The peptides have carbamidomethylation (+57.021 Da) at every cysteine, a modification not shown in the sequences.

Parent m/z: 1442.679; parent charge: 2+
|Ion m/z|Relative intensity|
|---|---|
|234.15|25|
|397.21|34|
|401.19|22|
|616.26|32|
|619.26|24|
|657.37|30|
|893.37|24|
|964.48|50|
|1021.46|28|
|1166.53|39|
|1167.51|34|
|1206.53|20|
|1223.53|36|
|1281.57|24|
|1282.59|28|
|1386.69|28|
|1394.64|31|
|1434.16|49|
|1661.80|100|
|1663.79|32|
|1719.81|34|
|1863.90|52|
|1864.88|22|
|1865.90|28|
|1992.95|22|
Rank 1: N[Deamidated]GKAEDNYKTTPAVLDSDGSYFLYSK
Probability correct: 0.75
Measured neutral mass: 2883.343 Da
Labelled peaks: 234.15 y2+; 397.21 y3+; 657.37 y5+; 964.48 y8+; 1166.53 y10+; 1281.57 y11+; 1394.64 y12+; 1661.80 y15+; 1863.90 y17+; 616.26 b6+; 893.37 b8+; 1021.46 b9+; 1223.53 b11+; 1206.53 b11-NH3+; 1434.16 precursor-NH3++; 1282.59 y11+ 13C

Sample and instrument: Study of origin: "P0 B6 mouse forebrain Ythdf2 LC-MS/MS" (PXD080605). Recorded for this sample: organism: Mus musculus; strain: C57BL/6; material: forebrain; time: postnatal day 0; genotype: wild type; treatment: IgG control pull-down; extract: co-immunoprecipitation, in-gel digest. Protease used: trypsin. The fragmentation method was HCD, and the measurements were made on Q Exactive Plus.